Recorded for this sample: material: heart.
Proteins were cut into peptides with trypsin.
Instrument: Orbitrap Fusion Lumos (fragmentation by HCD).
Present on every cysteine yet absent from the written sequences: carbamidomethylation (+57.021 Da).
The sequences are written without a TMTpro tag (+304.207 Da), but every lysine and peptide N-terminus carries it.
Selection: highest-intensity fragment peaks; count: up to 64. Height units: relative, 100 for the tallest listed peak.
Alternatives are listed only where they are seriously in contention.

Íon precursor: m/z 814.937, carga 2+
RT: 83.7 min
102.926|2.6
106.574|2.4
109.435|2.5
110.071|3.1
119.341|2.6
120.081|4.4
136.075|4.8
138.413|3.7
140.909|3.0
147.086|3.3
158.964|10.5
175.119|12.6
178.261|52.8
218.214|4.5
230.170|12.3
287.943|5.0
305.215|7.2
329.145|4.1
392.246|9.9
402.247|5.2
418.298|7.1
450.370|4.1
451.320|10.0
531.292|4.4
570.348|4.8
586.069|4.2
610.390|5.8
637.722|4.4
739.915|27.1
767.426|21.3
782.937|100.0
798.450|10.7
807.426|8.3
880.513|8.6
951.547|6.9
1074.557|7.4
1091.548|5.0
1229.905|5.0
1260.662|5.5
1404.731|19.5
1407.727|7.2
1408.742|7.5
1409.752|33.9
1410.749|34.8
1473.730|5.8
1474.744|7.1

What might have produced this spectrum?
SVFEIAM(ox)ELNR
Estimated confidence: near certain

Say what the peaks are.
782.937 → p-CH4SO²⁺
767.426 → b(4)
175.119 → y(1)
798.450 → y(7)-CH4SO
392.246 → b(1)
880.513 → b(5)
1074.557 → y(9)-CH4SO
305.215 → intact tag
951.547 → b(6)
610.390 → a(3)
402.247 → y(3)
120.081 → Imm-F
531.292 → y(4)